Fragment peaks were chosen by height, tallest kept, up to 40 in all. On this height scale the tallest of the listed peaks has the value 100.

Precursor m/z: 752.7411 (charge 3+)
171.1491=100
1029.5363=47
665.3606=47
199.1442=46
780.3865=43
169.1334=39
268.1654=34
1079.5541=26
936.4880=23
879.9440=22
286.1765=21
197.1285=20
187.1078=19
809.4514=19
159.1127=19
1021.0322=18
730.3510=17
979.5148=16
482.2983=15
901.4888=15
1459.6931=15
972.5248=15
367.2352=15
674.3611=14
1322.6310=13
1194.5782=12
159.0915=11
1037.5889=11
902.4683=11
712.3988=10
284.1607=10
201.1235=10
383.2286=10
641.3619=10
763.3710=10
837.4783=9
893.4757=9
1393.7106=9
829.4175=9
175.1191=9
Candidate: VVSVLTVVHQDWLNGK[+42.0106]EYK - moderate, 75% or VVSVLTVVHQDWLNGKEYK[+42.0106] - very low, 5%
Neutral mass: 2255.201 Da
Assigned peaks for the first candidate: 159.0915 is imm. W | 159.1127 is VS-CO internal | 171.1491 is a2 | 187.1078 is VS internal | 199.1442 is b2 | 201.1235 is TV internal | 268.1654 is b3-H2O | 286.1765 is b3 | 367.2352 is b4-H2O | 730.3510 is y11(2+) | 763.3710 is y6-NH3 | 780.3865 is y6 | 829.4175 is y13(2+) | 879.9440 is y14(2+) | 893.4757 is y7 | 936.4880 is y15(2+) | 1021.0322 is y17-NH3(2+) | 1029.5363 is y17(2+) | 1079.5541 is y8 | 1194.5782 is y9 | 1322.6310 is y10 | 1459.6931 is y11

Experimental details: This sample is of Homo sapiens origin. Sample conditions: material: wound fluid; clinical group: fingertip amputation wound; treatment: silicone finger cap. The digest was prepared with trypsin. Source instrument: Q Exactive HF.